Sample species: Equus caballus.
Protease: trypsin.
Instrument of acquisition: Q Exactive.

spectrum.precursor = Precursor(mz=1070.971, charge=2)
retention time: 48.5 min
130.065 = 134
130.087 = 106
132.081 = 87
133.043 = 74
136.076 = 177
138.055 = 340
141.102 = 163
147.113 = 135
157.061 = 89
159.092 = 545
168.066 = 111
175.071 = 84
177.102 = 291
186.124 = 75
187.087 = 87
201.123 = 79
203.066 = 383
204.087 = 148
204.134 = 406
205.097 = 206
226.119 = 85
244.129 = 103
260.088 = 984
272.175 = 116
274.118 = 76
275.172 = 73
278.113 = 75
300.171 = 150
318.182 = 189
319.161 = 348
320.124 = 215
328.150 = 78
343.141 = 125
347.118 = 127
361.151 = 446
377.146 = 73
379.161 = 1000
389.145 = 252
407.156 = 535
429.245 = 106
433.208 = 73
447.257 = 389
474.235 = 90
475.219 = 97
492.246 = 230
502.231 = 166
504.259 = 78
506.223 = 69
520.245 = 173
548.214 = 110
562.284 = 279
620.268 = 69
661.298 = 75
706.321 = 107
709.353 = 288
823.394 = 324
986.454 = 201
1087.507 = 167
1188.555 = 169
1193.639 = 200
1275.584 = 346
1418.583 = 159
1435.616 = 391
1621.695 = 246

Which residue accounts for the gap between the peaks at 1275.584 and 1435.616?
For a gap of 160.032, the match is cysteine (C) with carbamidomethylation, with residue mass 160.031.

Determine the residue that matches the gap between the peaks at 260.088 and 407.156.
gap=147.068; residue=phenylalanine (F); residue mass=147.068

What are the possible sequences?
1. SDGFLWC(+57.02)STTYNFDKDGK	99%

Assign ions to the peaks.
y1 = 147.113, y2 = 204.134, y3 = 319.161, y4 = 447.257, y5 = 562.284, y6 = 709.353, y7 = 823.394, y8 = 986.454, y9 = 1087.507, y10 = 1188.555, y11 = 1275.584, y12 = 1435.616, y13 = 1621.695, b2 = 203.066, b3 = 260.088, b4 = 407.156, b5 = 520.245, b6 = 706.321, y1-NH3 = 130.087, y2-H2O = 186.124, y4-H2O = 429.245, y12-NH3 = 1418.583, b4-H2O = 389.145, b5-H2O = 502.231, a2 = 175.071, a4 = 379.161, a5 = 492.246, internal-GF-CO = 177.102, internal-GF = 205.097, internal-DK = 244.129, internal-LW-CO = 272.175, internal-YN = 278.113, internal-LW = 300.171, internal-GFL = 318.182, internal-DGF = 320.124, internal-WC(+57.02) = 347.118, internal-NFD = 377.146, internal-DGFL = 433.208, internal-GFLW = 504.259, internal-FDKD = 506.223, Imm-C(cam) = 133.043, Imm-Y = 136.076, Imm-W = 159.092

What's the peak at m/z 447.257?
The peak at m/z 447.257 comes from y4, that is, the last 4 residues (KDGK), charge 1+.

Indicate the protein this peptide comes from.
72 kDa type IV collagenase (MMP2, A0A3Q2H348), residues 254 to 271 (other genes whose proteins hold it: 1).

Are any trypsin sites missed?
1 found, after K15.

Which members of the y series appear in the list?
y1, y2, y3, y4, y5, y6, y7, y8, y9, y10, y11, y12 and y13.